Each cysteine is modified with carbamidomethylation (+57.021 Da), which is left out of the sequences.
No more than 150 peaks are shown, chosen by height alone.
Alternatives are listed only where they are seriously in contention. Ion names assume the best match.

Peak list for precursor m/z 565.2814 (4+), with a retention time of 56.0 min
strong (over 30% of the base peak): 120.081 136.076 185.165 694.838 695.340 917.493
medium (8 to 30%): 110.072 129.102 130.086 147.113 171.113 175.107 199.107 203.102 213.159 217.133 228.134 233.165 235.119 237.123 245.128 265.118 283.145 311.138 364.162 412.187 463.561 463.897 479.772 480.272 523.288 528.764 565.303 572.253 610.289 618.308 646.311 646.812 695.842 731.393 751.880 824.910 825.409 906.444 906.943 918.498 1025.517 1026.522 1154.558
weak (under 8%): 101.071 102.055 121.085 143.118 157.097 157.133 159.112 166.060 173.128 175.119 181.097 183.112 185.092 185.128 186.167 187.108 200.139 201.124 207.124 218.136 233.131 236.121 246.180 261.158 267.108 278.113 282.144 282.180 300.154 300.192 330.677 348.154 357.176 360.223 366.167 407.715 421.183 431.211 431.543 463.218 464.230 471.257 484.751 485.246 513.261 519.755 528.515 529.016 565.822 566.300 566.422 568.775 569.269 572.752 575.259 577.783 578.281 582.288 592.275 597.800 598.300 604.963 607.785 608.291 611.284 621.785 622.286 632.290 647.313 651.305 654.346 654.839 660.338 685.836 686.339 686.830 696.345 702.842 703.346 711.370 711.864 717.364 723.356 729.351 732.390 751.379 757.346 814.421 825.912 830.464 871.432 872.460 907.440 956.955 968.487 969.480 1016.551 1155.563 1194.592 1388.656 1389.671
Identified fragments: 147.113: y1 +K, 246.180: y2 +V, 360.223: y3 +N, 523.288: y4 +Y, 660.338: y5 +H, 330.677: y5++, 717.364: y6 +G, 814.421: y7 +P, 407.715: y7++, 871.432: y8 +G, 968.487: y9 +P, 484.751: y9++, 1025.517: y10 +G, 513.261: y10++, 1154.558: y11 +E, 577.783: y11++, 646.311: y12++ +H, 431.211: y12+++, 1388.656: y13 +P, 694.838: y13++, 463.561: y13+++, 751.379: y14++ +I, 824.910: y15++ +F, 906.444: y16++ +Y, 528.515: y19++++ +PTT, 245.128: b2 +FP, 610.289: b5 +TTY, 757.346: b6 +F, 129.102: y1-H2O, 130.086: y1-NH3, 568.775: y11-H2O++, 569.269: y11-NH3++, 685.836: y13-H2O++, 592.275: b5-H2O, 608.291: b10-H2O++, 217.133: a2, 582.288: a5, 171.113: PT-CO internal, 175.107: TT-CO internal, 181.097: PT-H2O internal, 185.092: TT-H2O internal, 199.107: PT internal, 203.102: TT internal, 207.124: PH-CO internal, 233.165: FI-CO internal, 235.119: PH internal, 237.123: TY-CO internal, 261.158: FI internal, 265.118: TY internal, 267.108: HE internal, 278.113: YN internal, 282.144: PTT-H2O internal, 283.145: YF-CO internal, 300.154: PTT internal, 311.138: YF internal, 348.154: TTY-H2O internal, 364.162: PHE internal, 366.167: TTY internal, 412.187: TYF internal, 421.183: PHEG internal, 463.218: PTTY internal, 575.259: PHEGPG internal, 102.055: imm. E, 110.072: imm. H, 120.081: imm. F, 136.076: imm. Y, 121.085: imm. F M+1, 218.136: a2 M+1, 236.121: PH internal M+1, 431.543: y12+++ M+1, 463.897: y13+++ M+1, 464.230: y13+++ M+2, 528.764: y19++++ M+1, 529.016: y19++++ M+2, 578.281: y11++ M+1, 646.812: y12++ M+1, 647.313: y12++ M+2, 686.339: y13-H2O++ M+1, 695.340: y13++ M+1, 695.842: y13++ M+2, 696.345: y13++ M+3, 751.880: y14++ M+1, 825.409: y15++ M+1, 825.912: y15++ M+2, 906.943: y16++ M+1, 907.440: y16++ M+2, 1026.522: y10 M+1, 1155.563: y11 M+1, 1389.671: y13 M+1
Match: FPTTYFIPHEGPGPGHYNVK
Conf.: 99%
Alternative assignments: -
PTMs: none | Chemical formula: C108H148N26O28 | Mass error: +0.4 ppm | Matched intensity: 68% | Bonds covered: 18 of 19 | Source protein: Protein STPG4 (STPG4, Q8N801) | Residues: 166-185 | Precursor neutral mass: 2257.096 Da | Order taken from the database: none
Another precursor seems to contribute: LVSVIDQIDK (2+, m/z 565.33): 213.159: b2, 300.192: b3, 618.308: y5, 731.393: y6, 830.464: y7, 917.493: y8

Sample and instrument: The biological material was derived from Homo sapiens. Conditions of this sample: material: ejaculated spermatozoa. For digestion, trypsin was used. Precursor fragmentation: HCD.